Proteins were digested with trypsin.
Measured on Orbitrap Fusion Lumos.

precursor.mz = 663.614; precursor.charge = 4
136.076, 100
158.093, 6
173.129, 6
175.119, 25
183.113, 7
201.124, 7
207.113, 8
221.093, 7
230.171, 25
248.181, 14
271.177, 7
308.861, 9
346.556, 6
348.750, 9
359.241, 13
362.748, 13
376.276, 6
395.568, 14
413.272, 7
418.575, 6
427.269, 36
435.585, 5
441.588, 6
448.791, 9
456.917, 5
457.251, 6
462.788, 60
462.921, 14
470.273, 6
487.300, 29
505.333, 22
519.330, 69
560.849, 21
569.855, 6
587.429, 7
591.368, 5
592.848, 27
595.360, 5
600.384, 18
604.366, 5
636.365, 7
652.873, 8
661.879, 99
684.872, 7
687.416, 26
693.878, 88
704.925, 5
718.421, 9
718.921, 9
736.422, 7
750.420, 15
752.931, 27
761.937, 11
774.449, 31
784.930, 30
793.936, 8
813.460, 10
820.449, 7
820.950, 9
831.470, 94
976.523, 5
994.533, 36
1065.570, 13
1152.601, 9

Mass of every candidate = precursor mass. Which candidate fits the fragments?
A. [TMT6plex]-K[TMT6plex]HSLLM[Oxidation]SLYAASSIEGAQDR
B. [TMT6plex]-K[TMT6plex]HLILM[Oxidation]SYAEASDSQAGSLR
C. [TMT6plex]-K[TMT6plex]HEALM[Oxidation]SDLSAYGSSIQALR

Best fit: C
Totals of matched b and y ions: 5 for A, 3 for B and 24 for C.

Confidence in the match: confident
Interpreted peaks: 175.12 (y1) | 359.24 (y3) | 487.30 (y4) | 600.38 (y5) | 687.42 (y6) | 774.45 (y7) | 831.47 (y8) | 994.53 (y9) | 1065.57 (y10) | 1152.60 (y11) | 587.43 (b1) | 362.75 (b2^2) | 427.27 (b3^2) | 462.79 (b4^2) | 308.86 (b4^3) | 519.33 (b5^2) | 346.56 (b5^3) | 592.85 (b6^2) | 395.57 (b6^3) | 636.37 (b7^2) | 693.88 (b8^2) | 462.92 (b8^3) | 750.42 (b9^2) | 793.94 (b10^2) | 158.09 (y1-NH3) | 271.18 (y2-NH3) | 470.27 (y4-NH3) | 813.46 (y8-H2O) | 976.52 (y9-H2O) | 684.87 (b8-H2O^2) | 784.93 (b10-H2O^2) | 820.45 (b11-H2O^2) | 173.13 (internal-LS-CO) | 183.11 (internal-LS-H2O) | 201.12 (internal-LS) | 221.09 (internal-YG) | 136.08 (Y immonium) | 230.17 (intact tag) | 820.95 (b11-H2O^2 iso1)